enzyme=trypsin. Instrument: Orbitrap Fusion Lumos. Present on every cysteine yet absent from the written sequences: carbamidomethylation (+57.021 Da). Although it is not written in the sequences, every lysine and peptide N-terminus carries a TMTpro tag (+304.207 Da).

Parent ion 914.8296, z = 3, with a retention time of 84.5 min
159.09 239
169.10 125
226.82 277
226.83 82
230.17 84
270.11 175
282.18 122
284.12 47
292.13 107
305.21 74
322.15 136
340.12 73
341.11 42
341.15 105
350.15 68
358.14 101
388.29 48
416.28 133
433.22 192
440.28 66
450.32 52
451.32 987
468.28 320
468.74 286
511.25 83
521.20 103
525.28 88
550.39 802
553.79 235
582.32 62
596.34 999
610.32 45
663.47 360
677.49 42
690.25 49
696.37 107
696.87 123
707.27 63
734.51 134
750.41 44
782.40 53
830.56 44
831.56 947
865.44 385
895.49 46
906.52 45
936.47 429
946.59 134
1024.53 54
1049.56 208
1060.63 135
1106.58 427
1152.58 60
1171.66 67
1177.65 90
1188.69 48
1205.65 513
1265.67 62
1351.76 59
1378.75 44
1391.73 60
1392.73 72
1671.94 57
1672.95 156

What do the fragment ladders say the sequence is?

Neutral precursor mass: 2741.467 Da, from m/z 914.8296 at charge 3+.

For the y series, read from the C-terminus and start from water plus a proton (19.018):
y1 451.32: +432.30 = K(+304.21)
y2 550.39: +99.07 = V
y3 663.47: +113.08 = L/I
y4 734.51: +71.04 = A
y5 831.56: +97.05 = P
y6 946.59: +115.03 = D
y7 1060.63: +114.04 = N
y8 1188.69: +128.06 = Q
y9 1351.76: +163.07 = Y
MH+ minus the last y ion: 1390.71 = an open gap

b series | from N-terminus | start H+ (1.007):
b1 468.28: +467.27 = Y with the terminal +304.21
b2 596.34: +128.06 = Q
b4 750.41: +154.07 = perhaps G + P (order unknown)
b5 865.44: +115.03 = D
b6 936.47: +71.03 = A
b7 1049.56: +113.09 = L/I
b8 1106.58: +57.02 = G
b9 1205.65: +99.07 = V
b10 1391.73: +186.08 = W

Combined: YQ(154.07 Da)DALGVWYQNDPALVK. These steps give only the mass of each gap. L = Leu or Ile.

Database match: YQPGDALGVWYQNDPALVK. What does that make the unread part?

- PG: calculated 154.074, observed 154.07
Total: 2741.467 Da calculated, 2741.467 Da from the precursor.

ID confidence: very strong, 99%
Identified fragments: imm. W = 159.09 | int. PA = 169.10 | int. PGD = 270.11 | int. PAL = 282.18 | int. DPA = 284.12 | int. YQ = 292.13 | intact tag = 305.21 | int. WY-CO = 322.15 | int. PGDA = 341.15 | int. WY = 350.15 | int. QND = 358.14 | y5++ = 416.28 | a1 = 440.28 | y1 = 451.32 | b1 = 468.28 | int. PGDALG = 511.25 | int. YQND = 521.20 | y2 = 550.39 | b2 = 596.34 | y3 = 663.47 | y4 = 734.51 | b4 = 750.41 | y5 = 831.56 | b5 = 865.44 | y13-NH3++ = 895.49 | b6 = 936.47 | y6 = 946.59 | b7 = 1049.56 | y7 = 1060.63 | b8 = 1106.58 | y8-NH3 = 1171.66 | a9 = 1177.65 | y8 = 1188.69 | b9 = 1205.65 | y9 = 1351.76 | b10 = 1391.73 | b10 isotope = 1392.73